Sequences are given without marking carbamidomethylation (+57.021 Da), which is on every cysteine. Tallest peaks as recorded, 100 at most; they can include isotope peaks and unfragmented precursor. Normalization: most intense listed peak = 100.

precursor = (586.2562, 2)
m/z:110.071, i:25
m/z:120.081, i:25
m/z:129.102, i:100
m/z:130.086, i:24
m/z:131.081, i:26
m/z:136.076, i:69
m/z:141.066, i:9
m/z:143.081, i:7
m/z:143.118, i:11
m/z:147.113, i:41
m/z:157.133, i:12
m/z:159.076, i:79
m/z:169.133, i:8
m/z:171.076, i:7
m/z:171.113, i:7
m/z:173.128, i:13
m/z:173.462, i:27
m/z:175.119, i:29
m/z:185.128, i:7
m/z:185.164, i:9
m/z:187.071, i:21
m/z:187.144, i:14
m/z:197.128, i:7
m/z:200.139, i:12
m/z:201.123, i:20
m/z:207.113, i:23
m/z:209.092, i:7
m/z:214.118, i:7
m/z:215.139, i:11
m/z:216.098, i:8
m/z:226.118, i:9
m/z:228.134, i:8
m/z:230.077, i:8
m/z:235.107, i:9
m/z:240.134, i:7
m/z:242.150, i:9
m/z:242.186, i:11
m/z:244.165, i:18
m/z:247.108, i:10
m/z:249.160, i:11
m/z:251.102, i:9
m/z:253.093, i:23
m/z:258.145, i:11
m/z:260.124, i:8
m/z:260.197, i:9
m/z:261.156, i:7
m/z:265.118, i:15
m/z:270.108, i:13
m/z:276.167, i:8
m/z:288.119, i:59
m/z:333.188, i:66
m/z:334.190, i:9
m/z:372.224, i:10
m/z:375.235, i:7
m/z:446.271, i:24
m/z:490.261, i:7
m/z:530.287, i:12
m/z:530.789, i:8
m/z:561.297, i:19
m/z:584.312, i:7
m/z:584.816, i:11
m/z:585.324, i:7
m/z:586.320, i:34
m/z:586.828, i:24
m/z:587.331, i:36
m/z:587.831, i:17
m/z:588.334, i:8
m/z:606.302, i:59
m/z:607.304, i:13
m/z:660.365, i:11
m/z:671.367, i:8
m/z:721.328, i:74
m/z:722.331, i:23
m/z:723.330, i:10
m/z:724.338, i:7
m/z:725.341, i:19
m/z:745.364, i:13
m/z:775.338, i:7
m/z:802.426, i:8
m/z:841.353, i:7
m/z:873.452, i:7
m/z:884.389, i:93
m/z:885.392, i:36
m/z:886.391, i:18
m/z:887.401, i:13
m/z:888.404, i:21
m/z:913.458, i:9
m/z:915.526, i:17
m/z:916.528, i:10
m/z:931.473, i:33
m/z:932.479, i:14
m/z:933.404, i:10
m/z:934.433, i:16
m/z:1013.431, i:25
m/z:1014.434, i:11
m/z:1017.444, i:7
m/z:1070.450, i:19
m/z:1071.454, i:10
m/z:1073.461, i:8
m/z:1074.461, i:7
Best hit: TGEYDCIGTR, probability 99%
Molecular formula: C47H74N14O19S | Observed mass: 1170.498 Da | Residues whose order the peaks leave open: none
Ion assignments:
131.081 a2
136.076 imm. Y
141.066 b2-H2O
159.076 b2
175.119 y1
260.124 a3
270.108 b3-H2O
276.167 y2
288.119 b3
333.188 y3
334.190 y3 isotope
446.271 y4
606.302 y5
607.304 y5 isotope
721.328 y6
722.331 y6 isotope
723.330 y6 2nd isotope
724.338 y6 3rd isotope
884.389 y7
885.392 y7 isotope
886.391 y7 2nd isotope
887.401 y7 3rd isotope
1013.431 y8
1014.434 y8 isotope
1070.450 y9
1071.454 y9 isotope

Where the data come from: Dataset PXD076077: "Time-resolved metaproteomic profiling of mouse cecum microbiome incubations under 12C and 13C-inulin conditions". Peptides were produced with trypsin as the protease. MS instrument: Orbitrap Fusion | fragmentation: HCD.